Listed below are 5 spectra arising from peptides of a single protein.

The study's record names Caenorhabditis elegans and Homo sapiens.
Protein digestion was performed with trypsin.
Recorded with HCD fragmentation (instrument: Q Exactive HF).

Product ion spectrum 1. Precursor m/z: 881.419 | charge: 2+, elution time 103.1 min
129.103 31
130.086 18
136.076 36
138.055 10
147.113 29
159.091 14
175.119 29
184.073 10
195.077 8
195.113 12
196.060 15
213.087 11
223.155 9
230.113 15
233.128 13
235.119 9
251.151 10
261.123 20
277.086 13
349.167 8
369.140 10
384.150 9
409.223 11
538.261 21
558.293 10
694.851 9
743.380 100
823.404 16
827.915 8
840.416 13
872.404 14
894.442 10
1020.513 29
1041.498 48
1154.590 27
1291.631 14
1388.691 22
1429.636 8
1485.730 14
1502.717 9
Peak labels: 136.076 -> imm(Y); 175.119 -> y1; 195.113 -> int. PP; 213.087 -> b2-CH4SO; 223.155 -> int. HI-CO; 235.119 -> int. PH; 251.151 -> int. HI; 277.086 -> b2; 409.223 -> y3; 538.261 -> y4; 694.851 -> y12²⁺; 743.380 -> y13²⁺; 823.404 -> y7; 872.404 -> precursor-H2O²⁺; 894.442 -> y8; 1020.513 -> b9-H2O; 1041.498 -> y9; 1154.590 -> y10; 1291.631 -> y11; 1388.691 -> y12; 1485.730 -> y13
Possible peptides:
1. EM(ox)PPHIFAVADEAYR: 0.99

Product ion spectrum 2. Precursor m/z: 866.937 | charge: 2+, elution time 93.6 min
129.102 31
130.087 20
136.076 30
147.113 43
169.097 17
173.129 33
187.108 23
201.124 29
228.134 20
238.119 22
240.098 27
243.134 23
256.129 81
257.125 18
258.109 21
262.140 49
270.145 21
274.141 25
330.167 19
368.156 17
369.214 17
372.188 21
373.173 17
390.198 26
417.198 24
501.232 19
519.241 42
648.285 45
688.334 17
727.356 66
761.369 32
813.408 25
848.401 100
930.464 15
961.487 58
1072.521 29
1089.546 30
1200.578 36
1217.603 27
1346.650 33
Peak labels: 129.102 -> y1-H2O; 130.087 -> y1-NH3; 147.113 -> y1; 169.097 -> b2-H2O; 173.129 -> int. SL-CO; 187.108 -> b2; 201.124 -> int. SL; 240.098 -> int. EQ-H2O; 243.134 -> int. LE; 256.129 -> b3-H2O; 257.125 -> int. QQ; 258.109 -> int. EQ; 262.140 -> y2; 274.141 -> b3; 330.167 -> int. SLE; 369.214 -> b4-H2O; 372.188 -> y3-H2O; 373.173 -> y3-NH3; 390.198 -> y3; 417.198 -> int. SSLE; 501.232 -> y4-H2O; 519.241 -> y4; 648.285 -> y5; 761.369 -> y6; 848.401 -> y7; 961.487 -> y8; 1072.521 -> y9-NH3; 1089.546 -> y9; 1200.578 -> y10-NH3; 1217.603 -> y10; 1346.650 -> y11
Possible peptides:
1. VSSLEQQLSLEEQDK: 0.99

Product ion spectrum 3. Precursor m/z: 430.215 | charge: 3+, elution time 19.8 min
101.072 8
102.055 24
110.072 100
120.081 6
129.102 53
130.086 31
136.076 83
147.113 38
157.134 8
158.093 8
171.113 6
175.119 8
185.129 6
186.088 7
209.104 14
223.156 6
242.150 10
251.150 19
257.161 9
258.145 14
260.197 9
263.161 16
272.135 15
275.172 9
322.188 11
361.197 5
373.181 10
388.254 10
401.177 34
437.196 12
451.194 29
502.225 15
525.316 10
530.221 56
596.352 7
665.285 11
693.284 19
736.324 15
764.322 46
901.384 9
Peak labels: 101.072 -> imm(Q); 102.055 -> imm(E); 110.072 -> imm(H); 129.102 -> y1-H2O; 130.086 -> y1-NH3; 136.076 -> imm(Y); 147.113 -> y1; 209.104 -> int. AH; 223.156 -> int. HL-CO; 242.150 -> int. LQ; 251.150 -> int. HL; 257.161 -> y2-H2O; 258.145 -> y2-NH3; 263.161 -> y4²⁺; 272.135 -> b2; 275.172 -> y2; 322.188 -> int. AHL; 373.181 -> a3; 388.254 -> y3; 401.177 -> b3; 451.194 -> b7²⁺; 502.225 -> a4; 525.316 -> y4; 530.221 -> b4; 596.352 -> y5; 665.285 -> a5; 693.284 -> b5; 736.324 -> a6; 764.322 -> b6; 901.384 -> b7
Possible peptides:
1. RDEEYAHLQK: 0.99

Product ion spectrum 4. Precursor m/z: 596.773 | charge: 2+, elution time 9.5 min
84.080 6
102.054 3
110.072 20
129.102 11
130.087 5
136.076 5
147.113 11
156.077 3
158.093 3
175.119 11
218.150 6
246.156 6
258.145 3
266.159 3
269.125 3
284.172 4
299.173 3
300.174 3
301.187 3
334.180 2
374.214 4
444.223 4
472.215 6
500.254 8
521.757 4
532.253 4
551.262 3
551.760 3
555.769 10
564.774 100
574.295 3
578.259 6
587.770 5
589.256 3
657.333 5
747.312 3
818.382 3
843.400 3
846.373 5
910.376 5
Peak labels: 102.054 -> a1; 158.093 -> y1-NH3; 175.119 -> y1; 246.156 -> y2; 269.125 -> b2-NH3; 374.214 -> y3; 444.223 -> a4; 472.215 -> b4; 500.254 -> y9-CH4SO²⁺; 532.253 -> y9²⁺; 564.774 -> precursor-CH4SO²⁺; 574.295 -> y5; 587.770 -> precursor-H2O²⁺; 657.333 -> y6-CH4SO; 843.400 -> y8-CH4SO
Possible peptides:
1. ERADM(ox)AEQAR: 0.99

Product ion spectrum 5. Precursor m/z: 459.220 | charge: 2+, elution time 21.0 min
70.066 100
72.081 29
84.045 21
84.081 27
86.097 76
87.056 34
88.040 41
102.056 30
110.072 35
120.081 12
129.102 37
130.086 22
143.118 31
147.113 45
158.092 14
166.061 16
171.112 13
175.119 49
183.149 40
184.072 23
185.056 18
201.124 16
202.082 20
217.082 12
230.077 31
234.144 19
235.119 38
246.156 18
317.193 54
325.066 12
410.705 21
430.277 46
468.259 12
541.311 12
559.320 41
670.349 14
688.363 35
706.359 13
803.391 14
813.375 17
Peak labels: 84.045 -> imm(E-H2O); 86.097 -> imm(L/I); 87.056 -> a1; 88.040 -> imm(D); 102.056 -> imm(E); 158.092 -> y1-NH3; 175.119 -> y1; 202.082 -> a2; 230.077 -> b2; 246.156 -> y2; 317.193 -> y3; 430.277 -> y4; 541.311 -> y5-H2O; 559.320 -> y5; 670.349 -> y6-H2O; 688.363 -> y6; 803.391 -> y7
Possible peptides:
1. NDEELAAR: 0.99

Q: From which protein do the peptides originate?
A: Non-muscle myosin heavy chain II (nmy-2, Q22869, Caenorhabditis elegans).